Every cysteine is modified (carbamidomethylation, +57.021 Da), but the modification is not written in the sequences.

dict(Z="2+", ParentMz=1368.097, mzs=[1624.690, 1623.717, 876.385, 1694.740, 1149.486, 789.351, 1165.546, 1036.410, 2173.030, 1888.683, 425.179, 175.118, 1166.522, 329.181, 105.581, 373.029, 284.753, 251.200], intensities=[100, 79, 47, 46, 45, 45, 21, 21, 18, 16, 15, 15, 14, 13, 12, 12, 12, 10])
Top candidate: YFNAGQTCVAPDYVLCSPEMQER (90%)
Molecular formula: C117H175N31O39S3 | Calculated mass: 2734.1826 Da | Matched intensity: 58% | Cleavages seen: 8 of 22
Peak assignments: y1 (175.118), b3 (425.179), y6 (789.351), y7 (876.385), y8 (1036.410), y9 (1149.486), y13 (1623.717), y14 (1694.740)

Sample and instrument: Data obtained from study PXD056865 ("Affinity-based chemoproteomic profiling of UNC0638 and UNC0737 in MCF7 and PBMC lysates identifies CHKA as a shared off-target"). Sampled organism(s): Homo sapiens. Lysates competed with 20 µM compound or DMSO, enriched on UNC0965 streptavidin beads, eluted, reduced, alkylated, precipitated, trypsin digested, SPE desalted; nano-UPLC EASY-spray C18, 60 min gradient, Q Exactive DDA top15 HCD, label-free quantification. Sample conditions: strain: peripheral blood mononuclear cells; material: whole cell lysate; extract: affinity pull-down on immobilised UNC0965 (biotinylated UNC0638). The digest was prepared with trypsin. Spectra were acquired on Q Exactive. Fragment peaks have been charge-reduced to 1+ wherever their charge could be determined.